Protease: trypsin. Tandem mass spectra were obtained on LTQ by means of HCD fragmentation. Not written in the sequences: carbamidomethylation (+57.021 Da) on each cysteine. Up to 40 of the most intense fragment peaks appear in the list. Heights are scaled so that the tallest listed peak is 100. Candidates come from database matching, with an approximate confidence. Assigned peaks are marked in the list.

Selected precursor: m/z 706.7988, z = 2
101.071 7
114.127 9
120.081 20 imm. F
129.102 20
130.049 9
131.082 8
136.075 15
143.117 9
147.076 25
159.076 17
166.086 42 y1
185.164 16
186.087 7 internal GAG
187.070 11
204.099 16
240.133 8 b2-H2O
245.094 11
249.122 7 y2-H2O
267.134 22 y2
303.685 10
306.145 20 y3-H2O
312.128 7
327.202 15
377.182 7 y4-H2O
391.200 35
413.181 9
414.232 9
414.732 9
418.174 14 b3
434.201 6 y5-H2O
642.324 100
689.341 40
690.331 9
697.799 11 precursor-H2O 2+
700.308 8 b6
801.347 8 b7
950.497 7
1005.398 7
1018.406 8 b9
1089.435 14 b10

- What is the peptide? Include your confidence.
  KECPNATCGAGTF
Estimated probability: 99%

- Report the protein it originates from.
  Ubiquitin-ribosomal protein eS31y fusion protein (RPS27AB, P59232), residues 119 to 131 (not unique: other genes encoding it, 1).

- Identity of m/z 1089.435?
  At m/z 1089.435 the ion is b10, which denotes the first 10 residues (KECPNATCGA), charge 1+.